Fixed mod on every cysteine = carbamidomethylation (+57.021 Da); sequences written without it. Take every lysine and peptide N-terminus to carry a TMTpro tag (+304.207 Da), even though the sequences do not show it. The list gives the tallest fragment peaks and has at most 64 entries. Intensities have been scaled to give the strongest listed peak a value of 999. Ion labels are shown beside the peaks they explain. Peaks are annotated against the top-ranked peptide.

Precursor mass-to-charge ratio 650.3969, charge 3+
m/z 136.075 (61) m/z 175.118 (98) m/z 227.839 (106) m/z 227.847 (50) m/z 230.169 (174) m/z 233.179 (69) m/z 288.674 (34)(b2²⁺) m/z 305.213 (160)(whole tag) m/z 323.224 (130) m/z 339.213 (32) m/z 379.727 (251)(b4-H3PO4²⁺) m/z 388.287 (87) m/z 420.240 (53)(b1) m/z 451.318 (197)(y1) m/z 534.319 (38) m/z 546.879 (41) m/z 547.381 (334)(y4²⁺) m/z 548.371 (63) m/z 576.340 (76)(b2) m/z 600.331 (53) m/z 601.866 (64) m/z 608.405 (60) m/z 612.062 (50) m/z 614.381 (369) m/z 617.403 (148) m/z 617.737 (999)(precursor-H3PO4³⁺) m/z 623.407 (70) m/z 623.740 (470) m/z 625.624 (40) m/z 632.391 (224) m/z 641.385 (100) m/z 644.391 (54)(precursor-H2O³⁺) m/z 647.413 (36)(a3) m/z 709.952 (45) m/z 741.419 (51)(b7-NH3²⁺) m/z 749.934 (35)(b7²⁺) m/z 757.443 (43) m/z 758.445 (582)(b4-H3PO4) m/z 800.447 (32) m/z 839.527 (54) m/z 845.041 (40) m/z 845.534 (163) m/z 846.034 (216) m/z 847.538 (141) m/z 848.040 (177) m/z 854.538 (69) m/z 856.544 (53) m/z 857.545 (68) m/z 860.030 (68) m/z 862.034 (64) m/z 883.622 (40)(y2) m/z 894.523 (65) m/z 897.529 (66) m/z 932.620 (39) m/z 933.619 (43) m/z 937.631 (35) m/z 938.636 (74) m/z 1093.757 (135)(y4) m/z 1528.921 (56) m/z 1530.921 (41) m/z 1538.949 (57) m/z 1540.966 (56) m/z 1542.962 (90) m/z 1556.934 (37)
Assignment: DRVT[Phospho]PIKK
Probability correct: 0.99
Calculated mass: 1948.1692 Da
Precursor error: -0.2 ppm
Intensity explained: 40%
Neutral mass: 1948.169 Da
Order not shown by the fragments: V3-T4, P5-I6

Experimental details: Sample from Homo sapiens. The study identifies TBK1 phosphorylation targets linked to ALS/FTD by comparing isogenic induced pluripotent stem cell lines with different TBK1 genotypes, both as proliferating stem cells and as induced excitatory neurons. Samples were multiplexed with TMTpro 18-plex labels and analysed by phosphoproteomics normalised to protein abundance. Conditions of this sample: method: TMTpro 18-plex, Orbitrap HCD MS2. Protease used: trypsin. These are HCD spectra.